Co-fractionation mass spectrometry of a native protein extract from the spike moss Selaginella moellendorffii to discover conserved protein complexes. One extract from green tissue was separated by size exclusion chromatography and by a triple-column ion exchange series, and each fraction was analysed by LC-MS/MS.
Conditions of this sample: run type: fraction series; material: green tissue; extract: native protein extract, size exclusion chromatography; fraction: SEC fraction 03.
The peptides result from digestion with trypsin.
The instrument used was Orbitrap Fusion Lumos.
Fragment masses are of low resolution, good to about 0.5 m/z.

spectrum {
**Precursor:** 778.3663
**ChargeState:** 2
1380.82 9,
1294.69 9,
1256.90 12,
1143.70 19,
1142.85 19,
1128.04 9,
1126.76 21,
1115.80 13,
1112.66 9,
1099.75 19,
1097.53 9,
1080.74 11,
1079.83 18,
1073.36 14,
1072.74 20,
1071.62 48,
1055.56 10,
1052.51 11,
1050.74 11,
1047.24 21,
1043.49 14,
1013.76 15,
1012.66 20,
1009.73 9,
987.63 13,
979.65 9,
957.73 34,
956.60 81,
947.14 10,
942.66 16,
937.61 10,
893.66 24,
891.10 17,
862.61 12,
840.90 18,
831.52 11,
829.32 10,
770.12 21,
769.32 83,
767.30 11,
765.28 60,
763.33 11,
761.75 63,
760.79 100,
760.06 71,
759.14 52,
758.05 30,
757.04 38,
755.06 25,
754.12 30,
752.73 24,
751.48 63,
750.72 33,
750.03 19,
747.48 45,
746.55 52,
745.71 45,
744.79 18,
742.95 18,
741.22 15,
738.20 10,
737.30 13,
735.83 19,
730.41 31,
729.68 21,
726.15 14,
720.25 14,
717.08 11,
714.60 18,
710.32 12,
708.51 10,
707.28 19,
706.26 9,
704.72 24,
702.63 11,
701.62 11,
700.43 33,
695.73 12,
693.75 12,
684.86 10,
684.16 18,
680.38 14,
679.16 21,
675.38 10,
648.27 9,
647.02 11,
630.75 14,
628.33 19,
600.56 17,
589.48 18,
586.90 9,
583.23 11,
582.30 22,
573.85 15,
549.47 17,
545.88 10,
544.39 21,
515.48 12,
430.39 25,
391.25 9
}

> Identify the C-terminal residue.
That is lysine (K).

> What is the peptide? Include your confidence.
SIVNADPDEANPDAK (0.99)

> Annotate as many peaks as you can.
y4 at 430.39, y5 at 544.39, b6-H2O at 582.30, b6-H2O isotope at 583.23, b6 at 600.56, precursor-H2O++ at 769.32, y9 at 956.60, y9 isotope at 957.73, b10 at 1012.66, b10 isotope at 1013.76, y10 at 1071.62, y10 isotope at 1072.74, b11 at 1126.76